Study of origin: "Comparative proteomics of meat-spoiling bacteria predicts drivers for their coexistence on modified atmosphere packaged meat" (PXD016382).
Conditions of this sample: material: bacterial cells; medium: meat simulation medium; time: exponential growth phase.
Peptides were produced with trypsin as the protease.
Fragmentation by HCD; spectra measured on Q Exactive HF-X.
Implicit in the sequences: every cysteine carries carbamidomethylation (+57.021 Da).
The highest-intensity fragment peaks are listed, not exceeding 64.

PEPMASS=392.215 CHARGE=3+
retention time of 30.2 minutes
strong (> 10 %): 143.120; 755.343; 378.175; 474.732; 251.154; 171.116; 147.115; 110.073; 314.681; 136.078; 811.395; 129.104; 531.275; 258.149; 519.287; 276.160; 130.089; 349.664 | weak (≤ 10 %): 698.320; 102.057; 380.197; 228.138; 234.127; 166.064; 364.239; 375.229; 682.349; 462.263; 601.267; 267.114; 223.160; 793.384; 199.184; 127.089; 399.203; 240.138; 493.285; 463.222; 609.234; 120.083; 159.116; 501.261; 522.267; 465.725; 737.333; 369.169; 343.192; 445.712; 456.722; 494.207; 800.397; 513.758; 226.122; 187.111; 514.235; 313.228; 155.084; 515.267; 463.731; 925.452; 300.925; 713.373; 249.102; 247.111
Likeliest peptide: LLHEYGSVEK (confident)
Mods: none
Chemical formula: C53H83N13O17
Monoisotopic mass: 1173.6030 Da
Share of listed intensity explained: 40%
Backbone bonds with an ion: 9 of 9
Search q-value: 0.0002
From protein: DNA polymerase I (polA, A0A1D2LXK9)
Species: Brochothrix thermosphacta
Observed mass: 1173.623 Da
Fragment ions: 474.732 (y8++) | 147.115 (y1) | 110.073 (imm. H) | 136.078 (imm. Y) | 811.395 (y7) | 129.104 (y1-H2O) | 531.275 (y9++) | 258.149 (y2-H2O) | 519.287 (y5) | 276.160 (y2) | 130.089 (y1-NH3) | 102.057 (imm. E) | 380.197 (int(LHE)) | 364.239 (b3) | 375.229 (y3) | 682.349 (y6) | 462.263 (y4) | 793.384 (y7-H2O) | 199.184 (a2) | 493.285 (b4) | 522.267 (y9-H2O++) | 465.725 (y8-H2O++) | 713.373 (b6)